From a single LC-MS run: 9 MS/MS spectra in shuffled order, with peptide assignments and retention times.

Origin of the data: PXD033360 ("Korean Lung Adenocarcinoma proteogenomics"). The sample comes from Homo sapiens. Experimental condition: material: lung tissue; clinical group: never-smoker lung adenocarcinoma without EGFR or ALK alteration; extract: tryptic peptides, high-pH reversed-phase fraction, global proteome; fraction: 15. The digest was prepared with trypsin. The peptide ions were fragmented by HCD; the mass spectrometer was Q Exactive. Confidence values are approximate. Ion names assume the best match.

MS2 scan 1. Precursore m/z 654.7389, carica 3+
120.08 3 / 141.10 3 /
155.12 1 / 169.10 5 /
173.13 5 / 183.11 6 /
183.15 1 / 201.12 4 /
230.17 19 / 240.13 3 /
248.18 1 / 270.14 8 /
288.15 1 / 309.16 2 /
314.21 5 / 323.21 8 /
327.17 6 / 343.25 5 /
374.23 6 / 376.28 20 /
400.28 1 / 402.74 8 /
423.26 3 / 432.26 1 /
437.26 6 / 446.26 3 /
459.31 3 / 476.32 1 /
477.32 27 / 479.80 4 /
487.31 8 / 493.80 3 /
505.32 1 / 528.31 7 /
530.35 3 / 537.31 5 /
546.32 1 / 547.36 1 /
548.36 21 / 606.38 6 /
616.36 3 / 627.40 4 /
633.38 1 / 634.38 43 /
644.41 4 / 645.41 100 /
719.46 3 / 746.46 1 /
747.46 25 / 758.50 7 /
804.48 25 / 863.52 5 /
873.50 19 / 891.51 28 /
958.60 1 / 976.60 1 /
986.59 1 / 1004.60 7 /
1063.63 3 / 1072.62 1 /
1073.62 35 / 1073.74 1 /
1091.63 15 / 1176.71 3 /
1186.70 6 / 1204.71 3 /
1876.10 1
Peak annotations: 120.08 (imm(F)), 141.10 (int PA-CO), 169.10 (int PA), 173.13 (int SL-CO), 183.11 (int SL-H2O), 201.12 (int SL), 230.17 (tag ion), 270.14 (int PAT), 288.15 (int SLS), 314.21 (y4-H2O++), 323.21 (y4++), 343.25 (b1), 376.28 (y1), 400.28 (b2), 459.31 (a3), 477.32 (y2), 487.31 (b3), 530.35 (y3-H2O), 548.36 (y3), 606.38 (a4), 616.36 (b4-H2O), 627.40 (y4-H2O), 634.38 (b4), 645.41 (y4), 719.46 (a5), 747.46 (b5), 758.50 (y5), 804.48 (b6), 863.52 (a7), 873.50 (b7-H2O), 891.51 (b7), 976.60 (a8), 986.59 (b8-H2O), 1004.60 (b8), 1063.63 (a9), 1073.62 (b9-H2O), 1091.63 (b9), 1176.71 (a10), 1186.70 (b10-H2O), 1204.71 (b10)
Peptide call: [+229.1629]-IGSFLGSLSLLPATK[+229.1629] [99%]
Elution time: 179.5 minutes

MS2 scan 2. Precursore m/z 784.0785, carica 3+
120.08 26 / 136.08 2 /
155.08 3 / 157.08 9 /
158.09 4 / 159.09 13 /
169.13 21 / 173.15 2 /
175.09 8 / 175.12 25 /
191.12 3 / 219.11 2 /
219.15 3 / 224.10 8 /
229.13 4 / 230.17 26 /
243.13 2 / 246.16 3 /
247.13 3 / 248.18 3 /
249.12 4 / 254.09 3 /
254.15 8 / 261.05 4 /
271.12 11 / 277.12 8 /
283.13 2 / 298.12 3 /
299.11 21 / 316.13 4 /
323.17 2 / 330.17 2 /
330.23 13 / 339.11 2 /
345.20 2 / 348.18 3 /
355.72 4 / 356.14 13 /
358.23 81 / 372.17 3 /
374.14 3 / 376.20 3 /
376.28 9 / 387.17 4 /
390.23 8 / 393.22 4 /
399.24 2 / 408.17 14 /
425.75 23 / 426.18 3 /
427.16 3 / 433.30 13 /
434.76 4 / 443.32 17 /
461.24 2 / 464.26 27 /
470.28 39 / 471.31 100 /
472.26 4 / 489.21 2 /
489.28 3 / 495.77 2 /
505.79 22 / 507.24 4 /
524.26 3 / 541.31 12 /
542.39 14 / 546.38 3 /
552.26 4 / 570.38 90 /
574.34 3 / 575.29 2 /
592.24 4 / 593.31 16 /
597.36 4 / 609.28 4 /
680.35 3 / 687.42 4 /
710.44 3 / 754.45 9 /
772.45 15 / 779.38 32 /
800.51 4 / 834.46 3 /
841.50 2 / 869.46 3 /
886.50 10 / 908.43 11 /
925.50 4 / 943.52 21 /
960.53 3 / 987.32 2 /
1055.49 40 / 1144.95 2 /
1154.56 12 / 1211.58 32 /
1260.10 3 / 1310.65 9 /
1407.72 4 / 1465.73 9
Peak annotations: 120.08 (imm(F)), 155.08 (int GP), 158.09 (y1-NH3), 159.09 (imm(W)), 175.12 (y1), 191.12 (int AF-CO), 219.11 (int AF), 229.13 (y2-NH3), 230.17 (tag ion), 246.16 (y2), 249.12 (int FE-CO), 254.15 (int GPV), 277.12 (int FE), 298.12 (int EW-H2O), 316.13 (int EW), 330.23 (a1), 358.23 (b1), 376.20 (y3-NH3), 387.17 (int WEA), 393.22 (y3), 443.32 (a2), 464.26 (y4), 471.31 (b2), 542.39 (a3), 570.38 (b3), 575.29 (y5-H2O), 592.24 (int FEWE), 593.31 (y5), 754.45 (b4-H2O), 772.45 (b4), 779.38 (y6), 886.50 (b5), 908.43 (y7), 925.50 (b6-H2O), 943.52 (b6), 1055.49 (y8), 1154.56 (y9), 1211.58 (y10), 1310.65 (y11), 1407.72 (y12)
Peptide call: [+229.1629]-QIVW[+15.9949]NGPVGVFEWEAFAR [90%]
Elution time: 179.2 minutes

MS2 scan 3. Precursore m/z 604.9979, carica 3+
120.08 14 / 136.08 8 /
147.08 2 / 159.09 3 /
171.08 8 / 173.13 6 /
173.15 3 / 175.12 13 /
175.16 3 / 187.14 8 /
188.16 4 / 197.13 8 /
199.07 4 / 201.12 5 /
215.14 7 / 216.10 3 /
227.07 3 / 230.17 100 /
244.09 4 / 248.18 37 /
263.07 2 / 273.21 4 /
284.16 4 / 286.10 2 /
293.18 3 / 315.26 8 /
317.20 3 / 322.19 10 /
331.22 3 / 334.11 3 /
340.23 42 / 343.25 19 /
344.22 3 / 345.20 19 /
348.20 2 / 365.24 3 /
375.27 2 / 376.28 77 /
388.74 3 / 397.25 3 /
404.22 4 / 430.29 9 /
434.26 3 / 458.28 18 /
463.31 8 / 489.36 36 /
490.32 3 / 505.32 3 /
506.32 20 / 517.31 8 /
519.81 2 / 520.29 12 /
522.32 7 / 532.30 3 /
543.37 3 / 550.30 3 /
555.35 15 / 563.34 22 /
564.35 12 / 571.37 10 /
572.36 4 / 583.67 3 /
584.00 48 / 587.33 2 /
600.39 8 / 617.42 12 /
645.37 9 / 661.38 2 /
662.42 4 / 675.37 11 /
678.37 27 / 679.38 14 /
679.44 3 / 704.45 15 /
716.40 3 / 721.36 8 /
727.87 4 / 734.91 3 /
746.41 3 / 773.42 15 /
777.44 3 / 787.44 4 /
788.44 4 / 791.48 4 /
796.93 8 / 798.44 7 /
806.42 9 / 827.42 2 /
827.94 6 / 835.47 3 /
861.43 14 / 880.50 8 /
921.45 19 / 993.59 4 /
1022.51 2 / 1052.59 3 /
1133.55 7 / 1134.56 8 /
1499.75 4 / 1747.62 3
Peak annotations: 136.08 (imm(Y)), 230.17 (tag ion), 315.26 (a1), 343.25 (b1), 344.22 (y4-NH3++), 376.28 (y1), 489.36 (y2), 506.32 (b2), 563.34 (b3), 600.39 (y3-NH3), 617.42 (y3), 678.37 (b4), 704.45 (y4), 791.48 (y5), 806.42 (b5), 921.45 (b6), 1022.51 (b7)
Peptide call: [+229.1629]-IYGN[+0.9840]QDTSSQLK[+229.1629] [98%]
Elution time: 131.4 minutes

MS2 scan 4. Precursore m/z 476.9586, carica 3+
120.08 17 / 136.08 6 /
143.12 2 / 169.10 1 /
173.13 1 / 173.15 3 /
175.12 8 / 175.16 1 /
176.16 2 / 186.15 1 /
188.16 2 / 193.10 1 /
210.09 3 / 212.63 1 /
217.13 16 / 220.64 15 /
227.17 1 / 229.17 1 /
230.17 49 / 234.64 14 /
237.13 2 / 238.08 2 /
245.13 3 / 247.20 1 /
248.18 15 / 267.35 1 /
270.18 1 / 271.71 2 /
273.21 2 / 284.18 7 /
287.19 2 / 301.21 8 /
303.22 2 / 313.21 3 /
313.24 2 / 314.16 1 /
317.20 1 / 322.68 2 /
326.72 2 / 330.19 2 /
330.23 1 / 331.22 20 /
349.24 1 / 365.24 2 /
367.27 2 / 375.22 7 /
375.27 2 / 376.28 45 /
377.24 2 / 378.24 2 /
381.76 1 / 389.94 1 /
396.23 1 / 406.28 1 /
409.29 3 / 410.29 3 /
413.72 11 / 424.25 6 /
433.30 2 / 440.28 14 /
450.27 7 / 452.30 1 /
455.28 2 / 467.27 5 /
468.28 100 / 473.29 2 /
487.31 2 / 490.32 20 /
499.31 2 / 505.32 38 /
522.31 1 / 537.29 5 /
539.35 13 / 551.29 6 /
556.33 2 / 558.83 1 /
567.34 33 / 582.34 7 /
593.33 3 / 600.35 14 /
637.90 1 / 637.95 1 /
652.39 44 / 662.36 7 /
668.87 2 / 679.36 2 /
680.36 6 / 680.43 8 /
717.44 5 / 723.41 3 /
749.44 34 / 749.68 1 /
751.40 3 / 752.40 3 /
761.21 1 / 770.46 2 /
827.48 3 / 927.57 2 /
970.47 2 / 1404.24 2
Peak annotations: 120.08 (imm(F)), 217.13 (int PF-CO), 230.17 (tag ion), 234.64 (b2++), 237.13 (int HV), 245.13 (int PF), 284.18 (b3++), 303.22 (a1), 331.22 (b1), 375.22 (y4++), 376.28 (y1), 440.28 (a2), 450.27 (b2-H2O), 468.28 (b2), 487.31 (y2-H2O), 505.32 (y2), 539.35 (a3), 567.34 (b3), 652.39 (y3), 680.43 (b4), 749.44 (y4)
Peptide call: [+229.1629]-THVLPFEK[+229.1629] [99%]
Elution time: 127.0 minutes

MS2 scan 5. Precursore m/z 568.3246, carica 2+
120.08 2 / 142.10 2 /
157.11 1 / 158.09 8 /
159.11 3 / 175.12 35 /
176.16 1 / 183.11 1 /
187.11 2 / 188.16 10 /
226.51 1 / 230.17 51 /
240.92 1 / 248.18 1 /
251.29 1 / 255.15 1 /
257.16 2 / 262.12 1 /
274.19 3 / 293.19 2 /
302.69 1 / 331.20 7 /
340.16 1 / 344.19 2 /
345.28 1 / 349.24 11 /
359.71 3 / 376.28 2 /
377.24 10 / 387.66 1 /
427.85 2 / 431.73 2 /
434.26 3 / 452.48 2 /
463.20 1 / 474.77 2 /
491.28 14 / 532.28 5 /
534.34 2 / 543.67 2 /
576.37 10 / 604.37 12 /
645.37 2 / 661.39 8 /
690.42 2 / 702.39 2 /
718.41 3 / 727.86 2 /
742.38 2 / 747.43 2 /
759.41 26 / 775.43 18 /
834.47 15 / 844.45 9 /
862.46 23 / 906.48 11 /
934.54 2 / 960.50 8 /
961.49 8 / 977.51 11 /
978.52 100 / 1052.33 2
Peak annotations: 120.08 (imm(F)), 157.11 (y1-H2O), 158.09 (y1-NH3), 159.11 (int SV-CO), 175.12 (y1), 187.11 (int SV), 230.17 (tag ion), 257.16 (y2-NH3), 274.19 (y2), 344.19 (y3-NH3), 349.24 (a1), 377.24 (b1), 434.26 (b2), 491.28 (b3), 532.28 (y6), 576.37 (a4), 604.37 (b4), 645.37 (y7), 661.39 (b5), 702.39 (y8), 718.41 (b6), 742.38 (y9-NH3), 747.43 (a7), 759.41 (y9), 775.43 (b7), 834.47 (a8), 844.45 (b8-H2O), 862.46 (b8)
Peptide call: [+229.1629]-FGGLGGGSVR [99%]
Elution time: 123.5 minutes

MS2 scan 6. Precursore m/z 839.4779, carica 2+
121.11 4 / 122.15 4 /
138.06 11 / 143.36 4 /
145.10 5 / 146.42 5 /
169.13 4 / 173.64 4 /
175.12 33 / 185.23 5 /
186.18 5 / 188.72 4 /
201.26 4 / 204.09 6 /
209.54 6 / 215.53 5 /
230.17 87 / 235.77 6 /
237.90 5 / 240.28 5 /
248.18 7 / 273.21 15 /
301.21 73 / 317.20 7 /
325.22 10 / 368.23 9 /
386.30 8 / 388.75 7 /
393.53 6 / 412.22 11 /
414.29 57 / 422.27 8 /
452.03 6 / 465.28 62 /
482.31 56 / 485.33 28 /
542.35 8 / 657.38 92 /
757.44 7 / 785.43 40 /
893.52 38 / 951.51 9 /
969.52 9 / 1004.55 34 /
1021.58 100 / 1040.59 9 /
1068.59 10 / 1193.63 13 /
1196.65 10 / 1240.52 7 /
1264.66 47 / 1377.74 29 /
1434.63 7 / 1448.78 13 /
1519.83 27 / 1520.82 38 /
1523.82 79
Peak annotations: 175.12 (y1), 230.17 (tag ion), 273.21 (a1), 301.21 (b1), 368.23 (y3-NH3), 386.30 (a2), 412.22 (int QPSV), 414.29 (b2), 465.28 (y4-NH3), 482.31 (y4), 485.33 (b3), 542.35 (b4), 657.38 (b5), 757.44 (a6), 785.43 (b6), 893.52 (y8), 951.51 (b8-H2O), 969.52 (b8), 1004.55 (y9-NH3), 1021.58 (y9), 1040.59 (a9), 1068.59 (b9), 1193.63 (y11), 1196.65 (b10), 1264.66 (y12), 1377.74 (y13)
Peptide call: [+229.1629]-ALAGDQPSVQPPLR [99%]
Elution time: 128.8 minutes

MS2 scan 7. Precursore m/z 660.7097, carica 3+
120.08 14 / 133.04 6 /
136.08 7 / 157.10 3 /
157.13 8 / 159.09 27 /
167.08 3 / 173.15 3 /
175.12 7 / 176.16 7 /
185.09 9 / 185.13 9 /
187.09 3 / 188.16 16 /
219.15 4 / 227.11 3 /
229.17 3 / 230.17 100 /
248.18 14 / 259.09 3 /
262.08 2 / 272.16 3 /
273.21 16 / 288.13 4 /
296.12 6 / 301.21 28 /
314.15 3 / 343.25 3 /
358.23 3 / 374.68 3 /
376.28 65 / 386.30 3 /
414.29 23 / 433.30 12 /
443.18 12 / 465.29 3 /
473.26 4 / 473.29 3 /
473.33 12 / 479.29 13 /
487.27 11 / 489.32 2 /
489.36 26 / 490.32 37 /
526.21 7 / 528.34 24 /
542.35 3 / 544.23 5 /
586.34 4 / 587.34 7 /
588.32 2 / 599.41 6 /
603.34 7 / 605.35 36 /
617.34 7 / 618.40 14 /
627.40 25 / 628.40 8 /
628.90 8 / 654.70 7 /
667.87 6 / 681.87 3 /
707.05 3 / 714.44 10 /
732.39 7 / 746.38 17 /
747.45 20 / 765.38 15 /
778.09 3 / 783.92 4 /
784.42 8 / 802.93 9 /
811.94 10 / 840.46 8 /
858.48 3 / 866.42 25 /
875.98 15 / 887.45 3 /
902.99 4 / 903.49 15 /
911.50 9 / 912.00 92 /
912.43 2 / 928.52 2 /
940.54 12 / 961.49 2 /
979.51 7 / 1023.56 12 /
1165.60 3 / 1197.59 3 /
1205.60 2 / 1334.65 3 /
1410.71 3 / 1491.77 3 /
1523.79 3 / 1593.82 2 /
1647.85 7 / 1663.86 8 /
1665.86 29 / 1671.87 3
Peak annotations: 120.08 (imm(F)), 230.17 (tag ion), 273.21 (a1), 301.21 (b1), 376.28 (y1), 386.30 (a2), 414.29 (b2), 479.29 (b7++), 489.36 (y2), 528.34 (b3), 599.41 (a4), 617.34 (b9++), 618.40 (y3), 627.40 (b4), 654.70 (p-H2O+++), 681.87 (b10++), 714.44 (b5), 746.38 (b11++), 747.45 (y4), 783.92 (y11++), 802.93 (b12++), 840.46 (y12++), 858.48 (y5-H2O), 940.54 (b7-NH3), 1023.56 (y6), 1491.77 (b11)
Peptide call: [+229.1629]-AINVSSRFEEEIK[+229.1629] [99%]
Elution time: 138.5 minutes

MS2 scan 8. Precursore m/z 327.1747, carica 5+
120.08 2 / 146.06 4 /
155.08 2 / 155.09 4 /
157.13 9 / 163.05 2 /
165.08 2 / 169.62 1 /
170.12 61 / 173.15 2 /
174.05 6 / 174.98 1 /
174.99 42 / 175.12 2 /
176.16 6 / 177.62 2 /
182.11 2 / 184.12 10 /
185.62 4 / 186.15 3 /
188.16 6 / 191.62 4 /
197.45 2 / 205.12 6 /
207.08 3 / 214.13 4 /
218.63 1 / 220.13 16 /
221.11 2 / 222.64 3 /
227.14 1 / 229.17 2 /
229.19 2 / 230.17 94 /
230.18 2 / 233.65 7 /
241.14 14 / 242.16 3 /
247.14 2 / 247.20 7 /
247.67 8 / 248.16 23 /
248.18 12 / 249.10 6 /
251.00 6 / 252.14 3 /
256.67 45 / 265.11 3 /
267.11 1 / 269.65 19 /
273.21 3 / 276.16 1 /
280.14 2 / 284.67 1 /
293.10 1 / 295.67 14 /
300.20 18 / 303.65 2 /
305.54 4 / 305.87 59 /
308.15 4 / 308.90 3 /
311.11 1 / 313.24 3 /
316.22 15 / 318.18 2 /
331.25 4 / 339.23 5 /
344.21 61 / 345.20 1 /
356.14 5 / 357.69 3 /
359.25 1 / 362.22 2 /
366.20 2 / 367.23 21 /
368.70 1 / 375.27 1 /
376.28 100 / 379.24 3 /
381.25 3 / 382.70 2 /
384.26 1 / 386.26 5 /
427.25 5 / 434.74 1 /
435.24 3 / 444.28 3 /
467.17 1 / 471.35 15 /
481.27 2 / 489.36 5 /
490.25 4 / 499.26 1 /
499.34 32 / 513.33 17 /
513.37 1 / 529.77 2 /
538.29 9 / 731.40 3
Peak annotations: 184.12 (b1++), 230.17 (tag ion), 241.14 (b2++), 269.65 (b3++), 318.18 (b4++), 339.23 (a1), 357.69 (y3-NH3++), 359.25 (y1-NH3), 366.20 (y3++), 367.23 (b1), 376.28 (y1), 382.70 (b5++), 434.74 (y4++), 481.27 (b2), 490.25 (y5-H2O++), 499.26 (y5++), 513.33 (y2), 538.29 (b3), 731.40 (y3)
Peptide call: [+229.1629]-HNGPEHW[+31.9898]HK[+229.1629] [90%]
Elution time: 75.2 minutes

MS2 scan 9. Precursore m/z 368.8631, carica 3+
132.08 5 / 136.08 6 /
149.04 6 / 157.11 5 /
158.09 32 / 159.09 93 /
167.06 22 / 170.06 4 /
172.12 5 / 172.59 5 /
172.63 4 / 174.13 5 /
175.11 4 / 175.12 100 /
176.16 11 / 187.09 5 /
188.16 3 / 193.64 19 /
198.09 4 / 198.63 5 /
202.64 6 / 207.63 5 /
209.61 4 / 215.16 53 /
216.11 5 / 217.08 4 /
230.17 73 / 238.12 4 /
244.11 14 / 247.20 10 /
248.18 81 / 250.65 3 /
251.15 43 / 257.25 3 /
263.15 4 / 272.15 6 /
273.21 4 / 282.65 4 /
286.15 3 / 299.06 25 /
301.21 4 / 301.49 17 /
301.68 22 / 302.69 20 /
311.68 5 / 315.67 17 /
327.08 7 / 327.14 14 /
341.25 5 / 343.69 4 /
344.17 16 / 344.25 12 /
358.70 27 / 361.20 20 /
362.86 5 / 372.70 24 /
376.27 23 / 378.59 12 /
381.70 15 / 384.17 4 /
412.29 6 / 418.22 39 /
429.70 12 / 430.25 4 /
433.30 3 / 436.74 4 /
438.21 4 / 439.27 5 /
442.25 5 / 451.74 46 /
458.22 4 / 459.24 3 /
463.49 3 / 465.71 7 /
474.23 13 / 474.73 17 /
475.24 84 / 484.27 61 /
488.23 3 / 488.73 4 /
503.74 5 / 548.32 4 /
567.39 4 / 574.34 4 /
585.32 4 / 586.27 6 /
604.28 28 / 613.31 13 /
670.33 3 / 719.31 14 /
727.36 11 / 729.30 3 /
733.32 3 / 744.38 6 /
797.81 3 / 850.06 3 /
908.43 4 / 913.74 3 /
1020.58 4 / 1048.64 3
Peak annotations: 157.11 (y1-H2O), 158.09 (y1-NH3), 159.09 (imm(W)), 172.59 (y2-NH3++), 175.12 (y1), 193.64 (b1++), 209.61 (y3++), 216.11 (int GW-CO), 230.17 (tag ion), 238.12 (y4++), 244.11 (int GW), 251.15 (b2++), 315.67 (b3++), 344.17 (y2-NH3), 361.20 (y2), 362.86 (p-H2O+++), 372.70 (b5++), 418.22 (y3), 458.22 (y4-NH3), 475.24 (y4), 484.27 (b2-NH3), 586.27 (y5-H2O), 604.28 (y5), 613.31 (b3-NH3), 670.33 (b4-NH3), 719.31 (y6), 727.36 (b5-NH3), 744.38 (b5)
Peptide call: [+229.1629]-RDEGGWR [99%]
Elution time: 76.8 minutes